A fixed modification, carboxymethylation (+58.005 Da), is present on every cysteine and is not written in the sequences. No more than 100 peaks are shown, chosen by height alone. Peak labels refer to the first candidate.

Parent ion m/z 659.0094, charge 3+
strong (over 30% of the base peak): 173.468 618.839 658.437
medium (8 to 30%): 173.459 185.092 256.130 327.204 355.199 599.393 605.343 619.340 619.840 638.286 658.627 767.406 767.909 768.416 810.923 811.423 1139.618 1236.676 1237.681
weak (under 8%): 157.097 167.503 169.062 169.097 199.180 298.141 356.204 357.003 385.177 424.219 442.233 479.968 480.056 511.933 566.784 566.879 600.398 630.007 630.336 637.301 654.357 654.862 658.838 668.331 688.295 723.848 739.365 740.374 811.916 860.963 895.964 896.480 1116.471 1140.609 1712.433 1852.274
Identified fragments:
599.393	y(5)
1139.618	y(10)
1236.676	y(11) +P
618.839	y(11)^2
654.357	y(12)^2 +A
767.406	y(14)^2 +PE
810.923	y(15)^2 +S
895.964	y(17)^2 +AV
630.007	y(18)^3 +P
185.092	b(2) +SP
256.130	b(3) +A
355.199	b(4) +V
442.233	b(5) +S
668.331	b(7) +PE
739.365	b(8) +A
424.219	b(5)-18
157.097	a(2)
327.204	a(4)
169.097	int(PA)
298.141	int(PEA)
385.177	int(SPEA)
638.286	int(PPAEQD)
356.204	b(4) isotope
600.398	y(5) isotope
619.340	y(11)^2 isotope
619.840	y(11)^2 2nd isotope
630.336	y(18)^3 isotope
654.862	y(12)^2 isotope
740.374	b(8) isotope
767.909	y(14)^2 isotope
768.416	y(14)^2 2nd isotope
811.423	y(15)^2 isotope
1237.681	y(11) isotope
Top hit: SPAVSPEAPPAEQDPNKLK (90%)
Mods: none
Elemental formula: C86H139N23O30
Theoretical neutral mass: 1974.0058 Da
Error: +0.3 ppm
Backbone bonds with an ion: 9 of 18
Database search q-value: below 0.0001
Order taken from the database: P6-E7, P10-D14, P15-K19

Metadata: The sample was taken from Sus scrofa. Recorded for this sample: material: vocal fold; treatment: native (not decellularized). The protease used was trypsin. MS/MS acquired on Orbitrap Fusion.